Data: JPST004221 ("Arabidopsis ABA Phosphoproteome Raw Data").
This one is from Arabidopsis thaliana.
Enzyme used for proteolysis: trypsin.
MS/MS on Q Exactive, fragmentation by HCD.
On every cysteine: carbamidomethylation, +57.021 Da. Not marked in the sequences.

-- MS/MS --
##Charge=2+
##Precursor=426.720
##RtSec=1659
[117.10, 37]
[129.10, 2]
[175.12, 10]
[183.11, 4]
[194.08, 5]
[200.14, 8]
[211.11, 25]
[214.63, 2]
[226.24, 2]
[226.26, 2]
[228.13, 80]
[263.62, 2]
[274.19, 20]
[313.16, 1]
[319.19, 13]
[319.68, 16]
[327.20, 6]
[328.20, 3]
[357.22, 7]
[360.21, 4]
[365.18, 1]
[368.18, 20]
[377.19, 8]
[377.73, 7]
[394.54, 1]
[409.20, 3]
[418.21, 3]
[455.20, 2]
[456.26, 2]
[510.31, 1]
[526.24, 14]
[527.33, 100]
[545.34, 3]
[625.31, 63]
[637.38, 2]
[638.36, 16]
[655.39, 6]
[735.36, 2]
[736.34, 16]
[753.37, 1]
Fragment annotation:
  175.12 y1
  200.14 a2
  211.11 b2-NH3
  214.63 y4-H3PO4++
  228.13 b2
  263.62 y4++
  274.19 y2
  313.16 y5++
  327.20 b3
  328.20 y6-H3PO4++
  357.22 y3-H3PO4
  368.18 y6-H2O++
  377.19 y6++
  377.73 precursor-H3PO4++
  418.21 precursor-NH3++
  455.20 y3
  526.24 y4
  527.33 y5-H3PO4
  625.31 y5
  655.39 y6-H3PO4
  735.36 y6-H2O
  736.34 y6-NH3
  753.37 y6
Call: VQVAT(ph)VR, 0.99
Chemical formula: C33H62N11O13P; Monoisotopic mass: 851.4266 Da; Explained intensity: 78%; Bonds covered: 6 of 6; Observed mass: 851.425 Da; Residues the ladder does not order: none